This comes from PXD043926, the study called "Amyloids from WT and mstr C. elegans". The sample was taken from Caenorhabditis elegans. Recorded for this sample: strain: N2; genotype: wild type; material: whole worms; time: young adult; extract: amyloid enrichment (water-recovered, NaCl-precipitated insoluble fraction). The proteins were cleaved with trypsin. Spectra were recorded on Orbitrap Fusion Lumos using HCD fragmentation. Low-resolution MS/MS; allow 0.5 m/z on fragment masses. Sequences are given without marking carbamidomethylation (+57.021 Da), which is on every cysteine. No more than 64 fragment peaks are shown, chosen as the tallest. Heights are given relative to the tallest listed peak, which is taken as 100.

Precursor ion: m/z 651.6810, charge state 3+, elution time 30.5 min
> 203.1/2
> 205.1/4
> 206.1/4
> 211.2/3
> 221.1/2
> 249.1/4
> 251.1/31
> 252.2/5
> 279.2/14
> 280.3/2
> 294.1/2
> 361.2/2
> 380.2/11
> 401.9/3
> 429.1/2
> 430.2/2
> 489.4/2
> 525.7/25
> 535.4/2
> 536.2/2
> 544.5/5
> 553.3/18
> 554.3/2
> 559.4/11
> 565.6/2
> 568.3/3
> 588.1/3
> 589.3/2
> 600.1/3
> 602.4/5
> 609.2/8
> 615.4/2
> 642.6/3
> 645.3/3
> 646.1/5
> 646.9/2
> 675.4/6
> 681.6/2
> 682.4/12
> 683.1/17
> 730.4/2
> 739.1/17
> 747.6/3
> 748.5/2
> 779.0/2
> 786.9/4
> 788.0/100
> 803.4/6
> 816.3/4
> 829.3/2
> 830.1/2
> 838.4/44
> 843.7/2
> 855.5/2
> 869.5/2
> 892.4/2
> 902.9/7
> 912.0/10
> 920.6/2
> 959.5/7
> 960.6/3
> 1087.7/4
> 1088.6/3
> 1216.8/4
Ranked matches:
1. MFTPLFEQGVKSVQSVR | high, 99%
Calculated monoisotopic mass: 1952.0190 Da; Error: +1.1 ppm; Bonds covered: 11 of 16; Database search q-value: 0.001; Neutral mass: 1952.021 Da; Stretches of unproven order: M1-F2, G9-V10, S12-V13, S15-R17
Fragment annotation:
- a2, 251.1
- b2, 279.2
- y3, 361.2
- b3, 380.2
- y4, 489.4
- y14^3+, 525.7
- y10-H2O^2+, 535.4
- y10^2+, 544.5
- y15-H2O^3+ or y15-NH3^3+, 553.3
- y15^3+, 559.4
- y6, 675.4
- y12^2+, 682.4
- y13^2+, 739.1
- y7, 803.4
- y15^2+, 838.4
- y9, 959.5
- y9 M+1, 960.6
- y10, 1087.7
- y10 M+1, 1088.6
- y11, 1216.8